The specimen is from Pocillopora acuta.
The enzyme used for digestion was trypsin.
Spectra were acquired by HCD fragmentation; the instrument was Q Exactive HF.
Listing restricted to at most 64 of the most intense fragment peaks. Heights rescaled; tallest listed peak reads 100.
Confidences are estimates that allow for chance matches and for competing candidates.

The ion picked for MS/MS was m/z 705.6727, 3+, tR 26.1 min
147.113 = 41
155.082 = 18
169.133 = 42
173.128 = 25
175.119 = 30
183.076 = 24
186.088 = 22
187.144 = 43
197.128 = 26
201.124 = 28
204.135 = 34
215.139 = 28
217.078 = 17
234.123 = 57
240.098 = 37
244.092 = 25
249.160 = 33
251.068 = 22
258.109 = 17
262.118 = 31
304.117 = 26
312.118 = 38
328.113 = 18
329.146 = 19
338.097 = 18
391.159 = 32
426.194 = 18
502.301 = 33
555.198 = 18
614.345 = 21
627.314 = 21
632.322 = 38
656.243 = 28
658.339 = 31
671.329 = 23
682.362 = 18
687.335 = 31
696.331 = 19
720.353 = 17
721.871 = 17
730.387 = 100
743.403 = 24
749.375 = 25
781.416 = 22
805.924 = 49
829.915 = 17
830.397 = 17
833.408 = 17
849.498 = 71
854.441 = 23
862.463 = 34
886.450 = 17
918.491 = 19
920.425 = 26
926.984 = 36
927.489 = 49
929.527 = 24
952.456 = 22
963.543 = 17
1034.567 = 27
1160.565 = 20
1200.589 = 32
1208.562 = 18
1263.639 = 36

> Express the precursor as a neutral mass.
Applying (m/z − 1.00728) × 3 yields 2113.996 Da.

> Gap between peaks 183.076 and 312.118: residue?
A gap of 129.042 fits glutamate (E), residue mass 129.043.

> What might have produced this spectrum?
[Gln->pyro-Glu]-QAEQDTPVNDANPHIANIGK
Estimated confidence: 99%
Other candidates: nothing close

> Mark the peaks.
y1+ (147.113), a2+ (155.082), b2+ (183.076), y2+ (204.135), b3+ (312.118), int(AEQ) (329.146), int(PVND) (426.194), y5+ (502.301), b5+ (555.198), y12++ (632.322), b6+ (656.243), y14-NH3++ (721.871), y14++ (730.387), y16-NH3++ (829.915), y8+ (849.498), y9+ (963.543), y10+ (1034.567), y12+ (1263.639)